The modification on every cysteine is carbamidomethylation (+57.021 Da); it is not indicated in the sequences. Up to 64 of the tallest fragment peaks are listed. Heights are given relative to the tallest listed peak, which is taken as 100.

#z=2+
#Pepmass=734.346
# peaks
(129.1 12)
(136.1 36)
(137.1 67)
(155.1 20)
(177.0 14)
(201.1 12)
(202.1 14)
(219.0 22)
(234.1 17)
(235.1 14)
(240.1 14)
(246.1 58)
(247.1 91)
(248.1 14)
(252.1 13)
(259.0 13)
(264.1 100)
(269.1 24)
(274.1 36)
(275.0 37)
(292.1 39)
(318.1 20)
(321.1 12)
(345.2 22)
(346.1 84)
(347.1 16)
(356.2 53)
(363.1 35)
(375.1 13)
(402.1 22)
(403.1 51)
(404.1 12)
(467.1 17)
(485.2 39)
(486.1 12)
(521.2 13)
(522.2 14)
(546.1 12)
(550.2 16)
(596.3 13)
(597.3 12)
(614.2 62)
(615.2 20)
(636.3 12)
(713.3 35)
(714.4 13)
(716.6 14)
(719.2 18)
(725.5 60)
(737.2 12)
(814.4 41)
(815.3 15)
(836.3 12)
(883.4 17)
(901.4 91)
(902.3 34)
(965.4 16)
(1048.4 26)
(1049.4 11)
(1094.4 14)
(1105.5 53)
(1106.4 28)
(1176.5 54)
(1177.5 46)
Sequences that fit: {"QYAGFSTVEESNK[Label:13C(6)15N(2)]": "99%"}
Molecular formula: C57[13C]6H94N14[15N]2O24 | Explained intensity: 75% | Source protein: Methylmalonyl-CoA mutase, mitochondrial (MMUT, P22033) | Taxon: Homo sapiens
Assignments: 155.1 -> y1 +K[Label:13C(6)15N(2)]; 269.1 -> y2 +N; 356.2 -> y3 +S; 485.2 -> y4 +E; 614.2 -> y5 +E; 713.3 -> y6 +V; 814.4 -> y7 +T; 901.4 -> y8 +S; 1048.4 -> y9 +F; 1105.5 -> y10 +G; 1176.5 -> y11 +A; 292.1 -> b2 +QY; 363.1 -> b3 +A; 137.1 -> y1-H2O; 252.1 -> y2-NH3; 596.3 -> y5-H2O; 883.4 -> y8-H2O; 274.1 -> b2-H2O; 275.0 -> b2-NH3; 345.2 -> b3-H2O; 346.1 -> b3-NH3; 402.1 -> b4-H2O; 403.1 -> b4-NH3; 550.2 -> b5-NH3; 636.3 -> b6-H2O; 737.2 -> b7-H2O; 836.3 -> b8-H2O; 965.4 -> b9-H2O; 1094.4 -> b10-H2O; 264.1 -> a2; 725.5 -> prec-H2O++; 136.1 -> immonium Y; 404.1 -> b4-NH3 iso1; 486.1 -> y4 iso1; 615.2 -> y5 iso1; 714.4 -> y6 iso1; 815.3 -> y7 iso1; 902.3 -> y8 iso1; 1049.4 -> y9 iso1; 1106.4 -> y10 iso1; 1177.5 -> y11 iso1

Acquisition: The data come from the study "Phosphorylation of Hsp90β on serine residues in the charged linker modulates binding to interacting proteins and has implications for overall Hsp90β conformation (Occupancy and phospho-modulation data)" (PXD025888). The biological material was derived from Homo sapiens. Measured on Orbitrap Fusion. Fragment tolerance: 0.5 m/z.